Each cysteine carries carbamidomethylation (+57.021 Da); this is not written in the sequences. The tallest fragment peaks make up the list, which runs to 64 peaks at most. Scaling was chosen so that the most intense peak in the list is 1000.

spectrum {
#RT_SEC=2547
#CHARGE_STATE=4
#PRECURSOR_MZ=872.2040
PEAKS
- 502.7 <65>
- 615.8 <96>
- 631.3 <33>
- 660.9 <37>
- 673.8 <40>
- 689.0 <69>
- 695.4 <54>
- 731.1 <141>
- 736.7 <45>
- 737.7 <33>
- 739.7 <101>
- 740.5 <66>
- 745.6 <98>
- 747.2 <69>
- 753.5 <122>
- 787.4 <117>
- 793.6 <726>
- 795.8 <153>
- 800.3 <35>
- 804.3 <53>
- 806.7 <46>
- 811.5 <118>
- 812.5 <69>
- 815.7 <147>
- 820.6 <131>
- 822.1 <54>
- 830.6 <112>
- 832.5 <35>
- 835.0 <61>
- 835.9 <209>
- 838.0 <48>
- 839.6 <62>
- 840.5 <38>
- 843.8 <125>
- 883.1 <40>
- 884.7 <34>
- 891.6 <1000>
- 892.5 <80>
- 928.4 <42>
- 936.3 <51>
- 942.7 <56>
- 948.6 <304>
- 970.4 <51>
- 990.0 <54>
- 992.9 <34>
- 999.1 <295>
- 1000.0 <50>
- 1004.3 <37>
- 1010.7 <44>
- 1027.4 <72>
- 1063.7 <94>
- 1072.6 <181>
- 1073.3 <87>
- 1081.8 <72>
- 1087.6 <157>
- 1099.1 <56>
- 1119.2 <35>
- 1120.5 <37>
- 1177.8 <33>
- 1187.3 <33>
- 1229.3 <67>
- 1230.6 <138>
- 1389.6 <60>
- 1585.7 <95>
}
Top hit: LIPHNPNAGLSDLM(+15.99)TNPVPVPEVQEKFQEQK (0.90)
PTMs: oxidation on M14 | Chemical formula: C154H245N41O49S | Calculated monoisotopic mass: 3484.7661 Da | Precursor error: +6.0 ppm | Backbone bonds with an ion: 9 of 30 | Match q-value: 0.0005 | Precursor neutral mass: 3484.787 Da | Order not fixed by the main ion series: P3-L10, S11-L13, P17-V18, P19-V20, P21-Q24, E25-K31
Matched peaks:
mz,ion
695.4,y11++
745.6,b14++
793.6,y13++
795.8,b15++
820.6,y21+++
891.6,y15++
936.3,y7+
948.6,y16++
999.1,y17++
1027.4,b10+
1063.7,y18-H2O++
1072.6,y18++
1087.6,y29+++
1230.6,y21++
1389.6,y11+
1585.7,y13+

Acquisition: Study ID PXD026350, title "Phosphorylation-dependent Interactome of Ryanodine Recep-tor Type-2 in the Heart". The sample comes from Mus musculus. Experimental condition: material: heart ventricle lysate. Peptides were generated by digestion with trypsin. Recorded with CID fragmentation (instrument: LTQ Orbitrap Discovery). Fragment tolerance: 0.5 m/z.